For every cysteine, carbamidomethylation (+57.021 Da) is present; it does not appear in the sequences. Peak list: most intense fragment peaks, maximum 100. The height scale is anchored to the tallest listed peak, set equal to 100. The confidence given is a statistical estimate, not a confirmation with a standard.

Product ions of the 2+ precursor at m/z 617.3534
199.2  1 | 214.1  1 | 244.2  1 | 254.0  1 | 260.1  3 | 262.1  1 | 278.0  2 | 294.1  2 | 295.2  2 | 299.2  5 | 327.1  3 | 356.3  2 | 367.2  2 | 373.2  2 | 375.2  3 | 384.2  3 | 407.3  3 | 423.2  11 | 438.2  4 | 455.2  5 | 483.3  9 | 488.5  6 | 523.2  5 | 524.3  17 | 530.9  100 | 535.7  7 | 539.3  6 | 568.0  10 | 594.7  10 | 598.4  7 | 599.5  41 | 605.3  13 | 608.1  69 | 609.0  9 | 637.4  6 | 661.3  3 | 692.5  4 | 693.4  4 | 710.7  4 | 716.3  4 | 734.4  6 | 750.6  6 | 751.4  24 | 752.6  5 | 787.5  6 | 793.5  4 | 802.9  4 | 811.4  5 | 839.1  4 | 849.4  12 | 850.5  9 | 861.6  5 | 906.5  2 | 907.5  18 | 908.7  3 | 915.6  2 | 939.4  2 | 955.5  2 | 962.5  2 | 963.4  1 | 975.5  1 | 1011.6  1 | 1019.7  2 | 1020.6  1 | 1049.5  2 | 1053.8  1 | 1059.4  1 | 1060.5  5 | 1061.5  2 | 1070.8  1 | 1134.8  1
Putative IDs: {"VGGLGVNLTGANR[+6.0201]": 0.99}
Modified residues: a heavy SILAC label on R13; Calculated mass: 1232.6933 Da; Bond coverage: 9 of 12; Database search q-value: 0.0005; Organism: Homo sapiens; Neutral mass: 1232.692 Da; Residues whose order the peaks leave open: G3-L4, G10-A11, N12-R13
Matched peaks: 295.2 y2, 423.2 y4, 524.3 y5, 637.4 y6, 751.4 y7, 907.5 y9, 539.3 y11 2+, 568.0 y12 2+, 327.1 b4, 384.2 b5, 483.3 b6, 811.4 b9, 939.4 b11, 734.4 y7-NH3, 1060.5 y11-NH3, 692.5 b8-H2O, 793.5 b9-H2O, 299.2 a4, 356.3 a5, 850.5 y8 or b10-H2O, 608.1 precursor-H2O 2+, 752.6 y7 13C, 908.7 y9 13C, 1061.5 y11-NH3 13C

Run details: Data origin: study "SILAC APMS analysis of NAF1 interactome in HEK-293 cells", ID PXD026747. Taxon: Homo sapiens. SILAC (light/medium/heavy) GFP-Trap IP, SDS-PAGE, ten gel slices, in-gel trypsin digestion, nanoLC on LTQ Orbitrap Elite, CID in ion trap. Conditions of this sample: strain: Flp-In T-REx 293; material: cells; time: 3 h induction. Digestion enzyme: trypsin. Source instrument: LTQ Orbitrap Elite. Fragment m/z values are accurate only to about 0.5.